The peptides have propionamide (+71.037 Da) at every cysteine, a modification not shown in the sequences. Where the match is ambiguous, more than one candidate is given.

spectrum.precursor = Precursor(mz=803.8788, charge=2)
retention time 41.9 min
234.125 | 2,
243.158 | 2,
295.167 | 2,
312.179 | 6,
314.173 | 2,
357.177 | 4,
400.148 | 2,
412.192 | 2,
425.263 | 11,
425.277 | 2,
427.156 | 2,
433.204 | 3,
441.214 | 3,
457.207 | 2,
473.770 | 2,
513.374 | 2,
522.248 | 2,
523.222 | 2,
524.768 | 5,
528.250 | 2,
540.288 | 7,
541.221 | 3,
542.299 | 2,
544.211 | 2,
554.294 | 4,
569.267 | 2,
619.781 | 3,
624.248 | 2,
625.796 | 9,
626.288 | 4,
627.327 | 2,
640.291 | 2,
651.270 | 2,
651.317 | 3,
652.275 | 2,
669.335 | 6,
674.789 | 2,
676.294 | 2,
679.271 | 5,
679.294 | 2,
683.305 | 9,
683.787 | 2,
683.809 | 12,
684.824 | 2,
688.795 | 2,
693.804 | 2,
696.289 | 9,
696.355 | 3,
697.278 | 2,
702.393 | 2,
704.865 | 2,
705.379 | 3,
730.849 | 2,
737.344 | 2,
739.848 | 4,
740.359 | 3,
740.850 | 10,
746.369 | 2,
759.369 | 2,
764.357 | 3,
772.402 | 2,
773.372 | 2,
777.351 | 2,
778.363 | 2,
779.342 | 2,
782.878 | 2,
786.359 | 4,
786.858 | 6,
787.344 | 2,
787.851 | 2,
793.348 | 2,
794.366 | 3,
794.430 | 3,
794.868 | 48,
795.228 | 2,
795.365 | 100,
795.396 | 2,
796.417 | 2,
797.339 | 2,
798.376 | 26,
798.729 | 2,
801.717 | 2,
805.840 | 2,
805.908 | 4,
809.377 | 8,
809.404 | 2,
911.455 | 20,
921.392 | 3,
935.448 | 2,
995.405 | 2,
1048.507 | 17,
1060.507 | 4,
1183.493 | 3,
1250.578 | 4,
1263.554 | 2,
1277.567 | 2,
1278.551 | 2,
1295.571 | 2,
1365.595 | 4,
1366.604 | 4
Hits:
#1 QLDSDHLEEDIHR (confidence 99%)
PTMs: none
Chemical formula: C66H103N21O26
Monoisotopic mass: 1605.7383 Da
Precursor error: +2.9 ppm
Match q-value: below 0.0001
Source protein: Neurofilament medium polypeptide (NEFM, P07197)
Species: Homo sapiens
Cleavage: one end was not made by the enzyme
Residues whose order the peaks leave open: S4-D5, H12-R13
Peak annotations: y2 = 312.179; b3 = 357.177; y3 = 425.263; y8++ = 524.768; y4 = 540.288; b5-H2O = 541.221; y10++ = 625.796; y5-H2O = 651.317; y5 = 669.335; y11-NH3++ = 674.789; b6-NH3 = 679.271; y11++ = 683.305; y11++ isotope = 683.809; b6 = 696.289; y12-H2O++ = 730.849; y12++ = 739.848; parent-H2O++ = 794.868; parent-NH3++ = 795.365; y6 = 798.376; b7 = 809.377; y7 = 911.455; b8-NH3 = 921.392; y8 = 1048.507; y10 = 1250.578; b11-H2O = 1277.567; b11-NH3 = 1278.551; b11 = 1295.571; y11 = 1365.595; y11 isotope = 1366.604

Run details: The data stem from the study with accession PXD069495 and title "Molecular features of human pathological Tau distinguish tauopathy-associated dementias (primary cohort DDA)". The sample is from Homo sapiens. Conditions of this sample: material: cerebral cortex; clinical group: chronic traumatic encephalopathy; extract: sarkosyl-insoluble fraction. Digestion enzyme: trypsin. The spectra were recorded on timsTOF Pro.